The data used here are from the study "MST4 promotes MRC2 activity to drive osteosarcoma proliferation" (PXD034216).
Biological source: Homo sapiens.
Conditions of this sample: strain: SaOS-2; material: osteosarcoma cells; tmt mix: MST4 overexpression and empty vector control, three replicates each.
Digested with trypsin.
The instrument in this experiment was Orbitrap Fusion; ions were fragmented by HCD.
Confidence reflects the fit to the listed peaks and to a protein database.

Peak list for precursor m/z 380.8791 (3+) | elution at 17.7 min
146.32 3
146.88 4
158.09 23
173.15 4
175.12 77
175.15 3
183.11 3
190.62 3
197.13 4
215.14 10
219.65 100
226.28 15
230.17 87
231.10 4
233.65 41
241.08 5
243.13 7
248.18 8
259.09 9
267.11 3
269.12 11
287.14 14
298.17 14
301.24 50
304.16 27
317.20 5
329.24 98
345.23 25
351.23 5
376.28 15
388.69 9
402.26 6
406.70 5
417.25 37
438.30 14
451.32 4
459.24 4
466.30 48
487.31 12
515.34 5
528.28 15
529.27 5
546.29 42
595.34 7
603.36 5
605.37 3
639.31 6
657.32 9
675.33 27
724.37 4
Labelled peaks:
175.12 y1
304.16 y2
417.25 y3
546.29 y4
675.33 y5
406.70 y6++
329.24 b1
466.30 b2
233.65 b2++
595.34 b3
298.17 b3++
158.09 y1-NH3
287.14 y2-NH3
528.28 y4-H2O
529.27 y4-NH3
657.32 y5-H2O
301.24 a1
438.30 a2
215.14 internal-EI-CO
231.10 internal-EE-CO
241.08 internal-EE-H2O
243.13 internal-EI
259.09 internal-EE
267.11 internal-HE
230.17 tag ion
Interpretation: [TMT6plex]-VHEEIER (confidence 99%)
Modified residues: a TMT 6/10/11-plex tag on the N-terminus; Calculated mass: 1139.6138 Da; Precursor error: +1.5 ppm; Explained intensity: 72%; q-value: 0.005; Measured neutral mass: 1139.615 Da; Residues whose order the peaks leave open: none